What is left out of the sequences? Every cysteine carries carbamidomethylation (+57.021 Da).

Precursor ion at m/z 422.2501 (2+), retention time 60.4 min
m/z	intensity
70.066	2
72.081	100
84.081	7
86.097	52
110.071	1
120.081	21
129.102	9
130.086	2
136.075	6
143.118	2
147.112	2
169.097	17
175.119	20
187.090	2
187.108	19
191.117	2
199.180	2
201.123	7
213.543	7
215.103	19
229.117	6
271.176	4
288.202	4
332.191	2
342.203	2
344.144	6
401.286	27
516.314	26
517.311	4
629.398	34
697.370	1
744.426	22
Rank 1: VDLDLIR
ID confidence: 0.99
Modifications: none
Molecular formula: C37H66N10O12
Calculated monoisotopic mass: 842.4862 Da
Precursor error: -0.6 ppm
Explained intensity: 79%
Bond coverage: 6 of 6
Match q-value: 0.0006
Order not shown by the fragments: none
Interpreted peaks: 72.081: imm(V), 86.097: imm(L/I), 629.398: y5, 401.286: y3, 516.314: y4, 744.426: y6, 175.119: y1, 215.103: b2, 187.108: a2, 201.123: internal DL-CO, 344.144: internal DLD, 229.117: internal DL, 271.176: y2-NH3, 288.202: y2, 342.203: internal LDL

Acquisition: The material is from Dreissena polymorpha. The digestion used trypsin. Mass spectrometer: Q Exactive.